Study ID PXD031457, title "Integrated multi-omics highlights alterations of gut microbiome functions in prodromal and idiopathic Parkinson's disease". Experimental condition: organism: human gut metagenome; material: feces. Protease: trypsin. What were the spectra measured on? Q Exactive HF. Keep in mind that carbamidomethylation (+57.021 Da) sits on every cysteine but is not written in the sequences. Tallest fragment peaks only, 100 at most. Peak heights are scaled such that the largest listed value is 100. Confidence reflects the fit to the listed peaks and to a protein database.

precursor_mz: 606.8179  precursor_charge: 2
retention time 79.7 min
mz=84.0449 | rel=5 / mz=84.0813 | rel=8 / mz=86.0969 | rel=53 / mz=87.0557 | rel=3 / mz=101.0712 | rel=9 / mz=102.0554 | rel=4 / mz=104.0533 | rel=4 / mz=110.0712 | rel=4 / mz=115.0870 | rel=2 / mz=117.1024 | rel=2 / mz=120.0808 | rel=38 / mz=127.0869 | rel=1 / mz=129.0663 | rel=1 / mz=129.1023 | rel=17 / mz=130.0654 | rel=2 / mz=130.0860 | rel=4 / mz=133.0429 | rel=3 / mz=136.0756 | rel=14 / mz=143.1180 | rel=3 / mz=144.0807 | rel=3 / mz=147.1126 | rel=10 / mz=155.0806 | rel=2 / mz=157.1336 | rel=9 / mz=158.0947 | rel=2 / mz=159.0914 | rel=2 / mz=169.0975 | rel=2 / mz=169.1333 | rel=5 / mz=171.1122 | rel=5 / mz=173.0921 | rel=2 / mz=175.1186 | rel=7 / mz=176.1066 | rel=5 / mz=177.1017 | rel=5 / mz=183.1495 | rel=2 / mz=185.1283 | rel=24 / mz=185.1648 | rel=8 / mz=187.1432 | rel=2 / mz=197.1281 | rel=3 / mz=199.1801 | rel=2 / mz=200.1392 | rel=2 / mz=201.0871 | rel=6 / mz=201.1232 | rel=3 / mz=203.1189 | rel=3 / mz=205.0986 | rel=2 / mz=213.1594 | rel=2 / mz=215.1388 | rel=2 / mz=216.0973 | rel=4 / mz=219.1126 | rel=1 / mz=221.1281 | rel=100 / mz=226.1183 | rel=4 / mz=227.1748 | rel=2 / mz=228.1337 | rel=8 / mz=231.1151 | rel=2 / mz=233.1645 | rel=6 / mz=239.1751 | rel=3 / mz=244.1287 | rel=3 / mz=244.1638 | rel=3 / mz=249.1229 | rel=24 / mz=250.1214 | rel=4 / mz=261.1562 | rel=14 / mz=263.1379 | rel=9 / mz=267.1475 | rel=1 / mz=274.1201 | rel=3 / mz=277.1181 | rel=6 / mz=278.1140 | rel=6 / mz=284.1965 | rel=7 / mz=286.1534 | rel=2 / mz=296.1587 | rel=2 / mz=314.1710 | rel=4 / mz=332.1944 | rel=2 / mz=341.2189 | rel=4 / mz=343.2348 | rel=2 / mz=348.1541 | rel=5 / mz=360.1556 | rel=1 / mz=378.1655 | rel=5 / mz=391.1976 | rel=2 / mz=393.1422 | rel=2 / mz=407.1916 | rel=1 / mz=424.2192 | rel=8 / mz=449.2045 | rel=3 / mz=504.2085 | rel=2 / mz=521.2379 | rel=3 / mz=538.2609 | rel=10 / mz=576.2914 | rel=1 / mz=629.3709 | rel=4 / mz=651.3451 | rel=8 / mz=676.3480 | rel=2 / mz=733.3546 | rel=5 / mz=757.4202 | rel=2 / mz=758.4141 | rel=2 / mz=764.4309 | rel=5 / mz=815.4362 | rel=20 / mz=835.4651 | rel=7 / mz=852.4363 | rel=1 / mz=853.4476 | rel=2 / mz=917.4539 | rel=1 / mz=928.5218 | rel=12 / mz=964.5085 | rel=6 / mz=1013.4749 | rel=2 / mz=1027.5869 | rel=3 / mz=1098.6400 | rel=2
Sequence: TFEALLNYNK
Confidence in the match: 0.99
Modifications: none
Molecular formula: C56H85N13O17
Monoisotopic mass: 1211.6186 Da
Error: +2.1 ppm
Backbone bonds with an ion: 8 of 9
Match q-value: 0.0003
Stretches of unproven order: T1-F2
Peak annotations: a2 221.1281 | imm L/I 86.0969 | imm F 120.0808 | AL internal 185.1283 | b2 249.1229 | y1-H2O 129.1023 | y2 261.1562 | imm Y 136.0756 | y4 538.2609 | y1 147.1126 | AL-CO internal 157.1336 | y3 424.2192 | LN internal 228.1337 | imm K-NH3 84.0813 | y5 651.3451 | y7 835.4651 | FE internal 277.1181 | y8 964.5085 | NY internal 278.1140 | EA internal 201.0871 | b3 378.1655 | FEA internal 348.1541 | imm E-H2O 84.0449 | y6 764.4309 | y1-NH3 130.0860 | EAL internal 314.1710 | LLN internal 341.2189 | imm E 102.0554 | y2-NH3 244.1287 | imm N 87.0557 | y4-NH3 521.2379 | b4 449.2045 | LL-CO internal 199.1801 | EAL-H2O internal 296.1587 | LNY internal 391.1976 | EA-CO internal 173.0921 | LN-CO internal 200.1392 | b2-H2O 231.1151 | LL internal 227.1748 | b3-H2O 360.1556 | y3-NH3 407.1916